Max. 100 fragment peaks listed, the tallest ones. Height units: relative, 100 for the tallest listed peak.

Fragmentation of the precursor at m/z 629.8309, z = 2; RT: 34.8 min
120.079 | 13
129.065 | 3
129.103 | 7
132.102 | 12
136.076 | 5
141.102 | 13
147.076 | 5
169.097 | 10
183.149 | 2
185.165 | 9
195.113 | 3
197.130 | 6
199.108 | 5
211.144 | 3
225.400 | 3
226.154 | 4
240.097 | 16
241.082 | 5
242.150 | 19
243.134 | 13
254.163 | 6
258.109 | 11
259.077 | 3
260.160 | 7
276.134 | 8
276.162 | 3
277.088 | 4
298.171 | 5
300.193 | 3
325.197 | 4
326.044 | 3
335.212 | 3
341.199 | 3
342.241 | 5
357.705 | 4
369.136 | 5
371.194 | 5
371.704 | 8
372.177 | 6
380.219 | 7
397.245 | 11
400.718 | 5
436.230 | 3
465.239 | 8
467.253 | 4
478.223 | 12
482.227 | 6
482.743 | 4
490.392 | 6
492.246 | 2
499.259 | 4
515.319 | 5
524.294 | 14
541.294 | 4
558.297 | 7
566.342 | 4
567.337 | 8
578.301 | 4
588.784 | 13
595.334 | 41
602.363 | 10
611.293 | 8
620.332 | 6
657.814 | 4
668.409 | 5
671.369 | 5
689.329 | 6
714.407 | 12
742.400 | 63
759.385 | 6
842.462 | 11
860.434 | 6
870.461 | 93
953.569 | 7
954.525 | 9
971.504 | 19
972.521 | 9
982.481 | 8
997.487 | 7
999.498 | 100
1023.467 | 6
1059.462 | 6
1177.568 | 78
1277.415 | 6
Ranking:
1. APRQAAFQEQL	99%
PTMs: none
Calculated mass: 1257.6466 Da
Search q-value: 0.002
From protein: Helicase SRCAP (SRCAP, Q6ZRS2)
Organism: Homo sapiens
Precursor neutral mass: 1257.647 Da
Residues whose order the peaks leave open: A1-P2, Q4-A5
Explained peaks:
- imm(F), 120.079
- y(1), 132.102
- a(2), 141.102
- b(2), 169.097
- int(QE-H2O), 240.097
- y(2)-H2O, 242.150
- y(2)-NH3, 243.134
- int(PR), 254.163
- int(QE), 258.109
- y(2), 260.160
- int(FQ), 276.134
- b(6)++, 298.171
- b(3), 325.197
- y(3)-H2O, 371.194
- b(7)++, 371.704
- y(3)-NH3, 372.177
- b(4)-NH3, 436.230
- y(4)-H2O, 499.259
- b(5), 524.294
- a(6), 567.337
- b(6)-NH3, 578.301
- b(6), 595.334
- a(7), 714.407
- b(7), 742.400
- a(8), 842.462
- b(8), 870.461
- a(9), 971.504
- b(9)-NH3, 982.481
- b(9), 999.498

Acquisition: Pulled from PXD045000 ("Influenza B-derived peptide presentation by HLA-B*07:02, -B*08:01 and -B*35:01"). Organism: Homo sapiens. Conditions of this sample: strain: C1R.B*07:02; material: B-lymphoblastoid cells; genotype: transfected with HLA-B*07:02; treatment: uninfected; extract: HLA class I peptides immunopurified with W6/32 antibody; fraction: pool 4. No protease was added before measurement. Instrument used: Q Exactive.